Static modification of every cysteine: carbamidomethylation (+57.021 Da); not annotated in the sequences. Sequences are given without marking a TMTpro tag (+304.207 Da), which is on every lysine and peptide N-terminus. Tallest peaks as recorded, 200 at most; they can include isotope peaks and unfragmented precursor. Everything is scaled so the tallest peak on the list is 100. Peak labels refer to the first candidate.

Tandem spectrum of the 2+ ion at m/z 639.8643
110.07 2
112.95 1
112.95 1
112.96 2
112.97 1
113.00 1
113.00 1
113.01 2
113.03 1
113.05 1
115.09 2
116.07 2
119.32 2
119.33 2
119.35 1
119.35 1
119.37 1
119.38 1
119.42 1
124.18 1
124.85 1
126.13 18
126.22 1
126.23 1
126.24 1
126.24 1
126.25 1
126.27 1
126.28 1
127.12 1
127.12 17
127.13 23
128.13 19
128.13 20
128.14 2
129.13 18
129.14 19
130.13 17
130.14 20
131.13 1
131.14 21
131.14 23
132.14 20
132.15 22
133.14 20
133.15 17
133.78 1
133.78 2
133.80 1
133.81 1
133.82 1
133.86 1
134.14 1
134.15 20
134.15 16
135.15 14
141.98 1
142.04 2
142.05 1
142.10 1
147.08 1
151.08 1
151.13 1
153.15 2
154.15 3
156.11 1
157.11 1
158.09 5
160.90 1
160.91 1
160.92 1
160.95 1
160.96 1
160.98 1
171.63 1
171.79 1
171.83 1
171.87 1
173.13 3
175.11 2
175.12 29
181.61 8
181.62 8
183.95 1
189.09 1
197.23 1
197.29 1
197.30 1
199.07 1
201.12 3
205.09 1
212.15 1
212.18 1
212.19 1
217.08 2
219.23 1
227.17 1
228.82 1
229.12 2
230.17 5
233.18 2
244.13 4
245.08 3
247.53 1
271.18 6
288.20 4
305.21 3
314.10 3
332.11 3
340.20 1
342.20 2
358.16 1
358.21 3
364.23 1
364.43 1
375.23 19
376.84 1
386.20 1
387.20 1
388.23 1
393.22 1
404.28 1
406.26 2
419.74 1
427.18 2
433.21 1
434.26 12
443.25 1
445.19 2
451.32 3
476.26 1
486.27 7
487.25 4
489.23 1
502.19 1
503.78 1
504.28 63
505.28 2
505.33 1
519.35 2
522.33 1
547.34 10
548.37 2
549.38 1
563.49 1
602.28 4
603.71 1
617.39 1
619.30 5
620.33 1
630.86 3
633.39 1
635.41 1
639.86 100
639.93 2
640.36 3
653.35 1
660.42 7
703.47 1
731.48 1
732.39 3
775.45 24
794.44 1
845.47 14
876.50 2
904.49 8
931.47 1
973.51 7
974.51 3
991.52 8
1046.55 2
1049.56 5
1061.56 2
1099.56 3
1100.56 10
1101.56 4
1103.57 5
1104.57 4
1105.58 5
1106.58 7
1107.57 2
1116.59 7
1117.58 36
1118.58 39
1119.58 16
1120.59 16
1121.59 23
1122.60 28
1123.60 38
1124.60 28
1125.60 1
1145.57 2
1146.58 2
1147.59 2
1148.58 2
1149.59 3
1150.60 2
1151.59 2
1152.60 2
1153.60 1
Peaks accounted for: 126.13 (tag reporter); 127.12 (tag reporter); 127.12 (tag reporter); 127.13 (tag reporter); 128.13 (tag reporter); 128.13 (tag reporter); 128.14 (tag reporter); 129.13 (tag reporter); 129.14 (tag reporter); 130.13 (tag reporter); 130.14 (tag reporter); 131.13 (tag reporter); 131.14 (tag reporter); 131.14 (tag reporter); 132.14 (tag reporter); 132.15 (tag reporter); 133.14 (tag reporter); 133.15 (tag reporter); 134.14 (tag reporter); 134.15 (tag reporter); 134.15 (tag reporter); 135.15 (tag reporter); 157.11 (y1-H2O); 158.09 (y1-NH3); 173.13 (int(SL-CO)); 175.12 (y1); 189.09 (int(ES-CO)); 199.07 (int(ES-H2O)); 201.12 (int(SL)); 217.08 (int(ES)); 227.17 (int(IL)); 229.12 (int(LD)); 244.13 (y4-NH3^2+); 245.08 (int(DE)); 271.18 (y2-NH3); 288.20 (y2); 305.21 (cleaved tag); 314.10 (int(DES-H2O)); 332.11 (int(DES)); 342.20 (int(ILD)); 358.16 (int(LDE)); 358.21 (y3-NH3); 375.23 (y3); 406.26 (a1); 434.26 (b1); 445.19 (int(LDES)); 486.27 (y4-H2O); 487.25 (y4-NH3); 504.28 (y4); 505.28 (y4 13C); 519.35 (a2); 547.34 (b2); 602.28 (y5-NH3); 619.30 (y5); 630.86 (precursor-H2O^2+); 639.86 (precursor^2+); 640.36 (precursor^2+ 13C); 660.42 (b3); 732.39 (y6); 775.45 (b4); 845.47 (y7); 876.50 (a5); 904.49 (b5); 973.51 (b6-H2O); 974.51 (b6-H2O 13C); 991.52 (b6)
Sequences that fit:
- EILDESLR 99%
PTMs: only the fixed ones | Formula: C49[13C]7H96N12[15N]2O19 | Theoretical neutral mass: 1277.7152 Da | Mass error: -0.9 ppm | Intensity explained: 62% | From protein: Programmed cell death 6-interacting protein (PDCD6IP, Q8WUM4) | Residues: 449-456 | Taxon: Homo sapiens

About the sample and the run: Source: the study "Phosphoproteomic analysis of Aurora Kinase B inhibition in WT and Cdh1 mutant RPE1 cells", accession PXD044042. Sample: Homo sapiens. Experimental condition: strain: RPE1; material: cells; tmt mix: wild type and Cdh1 mutant, barasertib and untreated. For digestion, trypsin was used. Recorded with HCD fragmentation (instrument: Orbitrap Eclipse).